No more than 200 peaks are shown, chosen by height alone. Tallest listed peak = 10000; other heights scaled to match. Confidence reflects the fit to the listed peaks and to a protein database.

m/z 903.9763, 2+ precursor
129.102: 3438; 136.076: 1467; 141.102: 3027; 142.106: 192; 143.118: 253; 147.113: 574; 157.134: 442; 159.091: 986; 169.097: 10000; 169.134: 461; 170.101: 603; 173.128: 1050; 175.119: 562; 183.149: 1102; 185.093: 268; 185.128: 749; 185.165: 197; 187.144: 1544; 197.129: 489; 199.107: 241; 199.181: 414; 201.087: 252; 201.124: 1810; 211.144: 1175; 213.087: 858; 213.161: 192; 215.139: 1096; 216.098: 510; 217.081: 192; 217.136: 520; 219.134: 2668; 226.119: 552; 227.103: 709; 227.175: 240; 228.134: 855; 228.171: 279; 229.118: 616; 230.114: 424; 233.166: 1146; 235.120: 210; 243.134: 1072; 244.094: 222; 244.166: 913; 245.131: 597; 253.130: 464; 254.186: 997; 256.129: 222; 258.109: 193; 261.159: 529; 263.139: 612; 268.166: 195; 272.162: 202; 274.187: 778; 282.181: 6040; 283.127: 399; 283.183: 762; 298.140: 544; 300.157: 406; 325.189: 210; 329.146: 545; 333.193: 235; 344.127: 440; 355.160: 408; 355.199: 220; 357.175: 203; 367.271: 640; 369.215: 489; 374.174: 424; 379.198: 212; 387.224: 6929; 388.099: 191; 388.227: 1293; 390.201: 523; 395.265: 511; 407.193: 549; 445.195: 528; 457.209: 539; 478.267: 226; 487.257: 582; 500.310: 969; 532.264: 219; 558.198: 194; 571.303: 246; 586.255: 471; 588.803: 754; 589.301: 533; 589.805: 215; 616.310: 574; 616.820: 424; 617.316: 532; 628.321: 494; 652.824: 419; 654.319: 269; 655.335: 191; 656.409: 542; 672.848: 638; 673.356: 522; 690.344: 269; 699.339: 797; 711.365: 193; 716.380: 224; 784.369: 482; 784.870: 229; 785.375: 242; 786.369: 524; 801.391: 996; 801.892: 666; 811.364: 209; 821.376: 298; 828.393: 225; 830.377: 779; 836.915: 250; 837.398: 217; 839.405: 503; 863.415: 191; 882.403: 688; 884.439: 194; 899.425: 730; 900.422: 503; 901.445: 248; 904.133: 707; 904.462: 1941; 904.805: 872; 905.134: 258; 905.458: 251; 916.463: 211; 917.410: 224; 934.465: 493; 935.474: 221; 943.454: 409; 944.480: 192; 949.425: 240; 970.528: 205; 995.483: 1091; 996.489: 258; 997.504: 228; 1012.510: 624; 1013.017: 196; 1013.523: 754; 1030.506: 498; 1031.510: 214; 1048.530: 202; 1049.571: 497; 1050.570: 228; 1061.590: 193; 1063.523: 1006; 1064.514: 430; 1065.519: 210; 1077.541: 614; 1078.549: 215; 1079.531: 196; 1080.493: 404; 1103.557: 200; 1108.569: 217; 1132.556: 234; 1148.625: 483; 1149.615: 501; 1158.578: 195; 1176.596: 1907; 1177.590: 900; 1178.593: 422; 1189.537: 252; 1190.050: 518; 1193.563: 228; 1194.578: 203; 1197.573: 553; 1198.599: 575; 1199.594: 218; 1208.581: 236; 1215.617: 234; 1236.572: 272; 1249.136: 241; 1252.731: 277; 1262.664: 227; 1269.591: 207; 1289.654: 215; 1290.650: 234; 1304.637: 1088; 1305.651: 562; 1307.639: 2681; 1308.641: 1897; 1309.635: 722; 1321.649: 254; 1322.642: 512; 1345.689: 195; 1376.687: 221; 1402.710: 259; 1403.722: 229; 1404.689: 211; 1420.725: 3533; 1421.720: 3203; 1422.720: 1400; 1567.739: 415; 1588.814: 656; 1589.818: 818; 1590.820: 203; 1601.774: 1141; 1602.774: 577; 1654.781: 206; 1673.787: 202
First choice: VKYSPDMLELMLPAIS
Certainty: 0.99
Competing matches: nothing close
Modifications: none | Theoretical neutral mass: 1805.9307 Da | Share of listed intensity explained: 38% | Backbone bonds with an ion: 9 of 15 | Protein's organism: Nematostella vectensis | Measured neutral mass: 1805.938 Da | Peptide ends: one end was not made by the enzyme
Interpreted peaks:
ion	m/z
imm. Y	136.08
y2-H2O	201.12
b2-NH3	211.14
y2	219.13
b2	228.17
y3-H2O	272.16
int LPA	282.18
int LPA M+1	283.18
int PDM	344.13
y4-H2O	369.22
int MLE	374.17
int KYS	379.20
y4	387.22
y4 M+1	388.23
int LPAI	395.27
int PDML	457.21
b4	478.27
int MLEL	487.26
y5	500.31
b9 2+	532.26
int PDMLE	586.26
b10 2+	588.80
b10 2+ M+1	589.30
b10 2+ M+2	589.81
b11 2+	654.32
b6	690.34
int PDMLEL	699.34
b8-H2O	916.46
b8	934.47
b8 M+1	935.47
b9	1063.52
b10-H2O	1158.58
b10	1176.60
b10 M+1	1177.59
b10 M+2	1178.59
b11	1307.64
b11 M+1	1308.64
b11 M+2	1309.64
b12-H2O	1402.71
b12-H2O M+1	1403.72
b12	1420.73
b12 M+1	1421.72
b12 M+2	1422.72
b14	1588.81
b14 M+1	1589.82
b14 M+2	1590.82

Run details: The analysed material came from Nematostella vectensis. The sample was digested using trypsin. Which instrument and fragmentation? Q Exactive and HCD.